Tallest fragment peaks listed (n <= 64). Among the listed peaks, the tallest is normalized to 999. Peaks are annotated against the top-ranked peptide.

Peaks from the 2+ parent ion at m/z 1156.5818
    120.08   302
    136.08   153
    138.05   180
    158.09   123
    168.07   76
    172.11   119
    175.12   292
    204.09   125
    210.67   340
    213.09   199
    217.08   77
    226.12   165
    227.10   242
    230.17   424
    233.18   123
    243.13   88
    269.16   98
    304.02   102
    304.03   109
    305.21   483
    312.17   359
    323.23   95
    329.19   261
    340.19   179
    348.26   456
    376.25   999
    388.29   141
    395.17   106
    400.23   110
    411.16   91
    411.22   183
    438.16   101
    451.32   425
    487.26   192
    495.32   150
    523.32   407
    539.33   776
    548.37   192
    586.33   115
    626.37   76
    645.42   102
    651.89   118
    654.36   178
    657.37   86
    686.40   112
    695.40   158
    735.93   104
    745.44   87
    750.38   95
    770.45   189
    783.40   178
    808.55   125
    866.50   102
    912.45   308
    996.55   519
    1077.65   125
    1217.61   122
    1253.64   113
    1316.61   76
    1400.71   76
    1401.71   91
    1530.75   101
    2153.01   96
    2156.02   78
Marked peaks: 120.08 is imm(F) | 158.09 is y1-NH3 | 175.12 is y1 | 226.12 is internal APG | 227.10 is internal EP | 243.13 is internal EL | 305.21 is cleaved tag | 312.17 is y3-NH3 | 329.19 is y3 | 340.19 is internal PEL | 348.26 is a1 | 376.25 is b1 | 400.23 is y4 | 411.22 is internal PELA | 487.26 is y5 | 495.32 is a2 | 523.32 is b2 | 586.33 is y6 | 626.37 is a3 | 654.36 is b3 | 657.37 is y7 | 770.45 is y8 | 783.40 is b4 | 912.45 is b5 | 996.55 is y10 | 1253.64 is y13 | 1316.61 is b9 | 1400.71 is y14 | 1401.71 is y14+i
Sequence: [TMTpro]-AFMEEFGAEPELAVSAPGR (firm, 99%)
PTMs: a TMTpro tag on the N-terminus
Formula: C97[13C]7H159N23[15N]2O32S
Precursor error: +0.5 ppm
Matched intensity: 56%
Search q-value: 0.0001
From protein: Galactokinase (Galk1, A0A8I6ARU6)
Species: Rattus norvegicus
Precursor neutral mass: 2311.149 Da
Order taken from the database: G7-E9, P10-E11, P17-G18

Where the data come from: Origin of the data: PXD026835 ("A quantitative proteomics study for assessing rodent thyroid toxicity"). This sample is of Rattus norvegicus origin. Sample conditions: strain: Wistar (RjHan:WI), male; material: liver; fraction: 2. Proteolysis: trypsin. Peptides were fragmented with HCD and the spectra were recorded on Q Exactive HF.